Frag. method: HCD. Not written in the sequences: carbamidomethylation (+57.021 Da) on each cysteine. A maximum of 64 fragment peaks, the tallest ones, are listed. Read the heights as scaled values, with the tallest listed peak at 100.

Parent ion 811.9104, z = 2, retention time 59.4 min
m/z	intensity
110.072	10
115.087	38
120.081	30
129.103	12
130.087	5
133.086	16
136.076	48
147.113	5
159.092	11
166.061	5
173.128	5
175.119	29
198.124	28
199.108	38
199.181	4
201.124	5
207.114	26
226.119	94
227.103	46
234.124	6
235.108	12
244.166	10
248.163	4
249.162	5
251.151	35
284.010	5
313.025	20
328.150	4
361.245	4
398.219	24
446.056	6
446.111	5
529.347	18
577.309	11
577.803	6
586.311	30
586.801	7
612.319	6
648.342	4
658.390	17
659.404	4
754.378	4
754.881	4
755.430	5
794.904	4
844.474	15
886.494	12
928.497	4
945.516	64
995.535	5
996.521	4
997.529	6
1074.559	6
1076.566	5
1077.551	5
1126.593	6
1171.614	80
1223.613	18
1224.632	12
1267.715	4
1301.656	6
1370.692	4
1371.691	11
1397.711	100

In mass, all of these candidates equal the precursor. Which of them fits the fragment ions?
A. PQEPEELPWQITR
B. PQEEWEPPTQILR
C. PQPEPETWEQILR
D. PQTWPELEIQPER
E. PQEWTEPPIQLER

C
Matched fragment ions of the b and y series: 5 for A, 4 for B, 10 for C, 3 for D and 5 for E.

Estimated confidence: confident, 99%
Ions assigned: y1 = 175.119 | y4 = 529.347 | y5 = 658.390 | y6 = 844.474 | y7 = 945.516 | y8 = 1074.559 | y9 = 1171.614 | y9++ = 586.311 | y11 = 1397.711 | b2 = 226.119 | y7-NH3 = 928.497 | y9-H2O++ = 577.309 | y9-NH3++ = 577.803 | y12-H2O++ = 754.378 | y12-NH3++ = 754.881 | a2 = 198.124 | internal PE-CO = 199.108 | internal PE = 227.103 | internal PET = 328.150 | imm(W) = 159.092